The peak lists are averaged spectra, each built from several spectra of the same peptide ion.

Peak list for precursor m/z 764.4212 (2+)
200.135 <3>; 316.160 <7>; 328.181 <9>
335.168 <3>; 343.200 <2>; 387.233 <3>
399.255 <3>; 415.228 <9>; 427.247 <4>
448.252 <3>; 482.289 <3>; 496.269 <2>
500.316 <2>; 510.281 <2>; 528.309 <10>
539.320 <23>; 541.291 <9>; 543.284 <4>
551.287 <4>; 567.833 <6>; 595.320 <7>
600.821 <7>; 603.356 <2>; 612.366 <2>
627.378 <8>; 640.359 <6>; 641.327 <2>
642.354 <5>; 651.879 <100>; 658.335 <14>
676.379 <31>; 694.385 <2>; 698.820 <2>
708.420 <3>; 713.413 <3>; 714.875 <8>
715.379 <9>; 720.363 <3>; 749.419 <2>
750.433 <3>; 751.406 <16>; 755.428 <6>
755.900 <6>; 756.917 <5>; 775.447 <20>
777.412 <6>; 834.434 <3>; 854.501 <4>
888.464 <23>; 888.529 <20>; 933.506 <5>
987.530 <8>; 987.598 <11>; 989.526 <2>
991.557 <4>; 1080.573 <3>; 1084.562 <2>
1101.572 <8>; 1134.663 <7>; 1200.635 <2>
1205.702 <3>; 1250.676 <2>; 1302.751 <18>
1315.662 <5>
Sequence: VLDVNVHGVFLGMK, probability 99%
Share of listed intensity explained: 35% | Bond coverage: 12 of 13
Explained peaks:
328.181  b3
335.168  y3
399.255  a4
427.247  b4
448.252  y4
541.291  b5
551.287  y10++
595.320  y5
600.821  y11++
612.366  a6
640.359  b6
658.335  y12++
694.385  y6
714.875  y13++
715.379  y13++ isotope
749.419  a7
751.406  y7
755.900  precursor-NH3++
777.412  b7
834.434  b8
888.464  y8
933.506  b9
987.530  y9
1080.573  b10
1101.572  y10
1200.635  y11
1250.676  b12
1315.662  y12

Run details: In terms of species, the sample is from Zea mays. Tandem mass spectra were obtained by CID.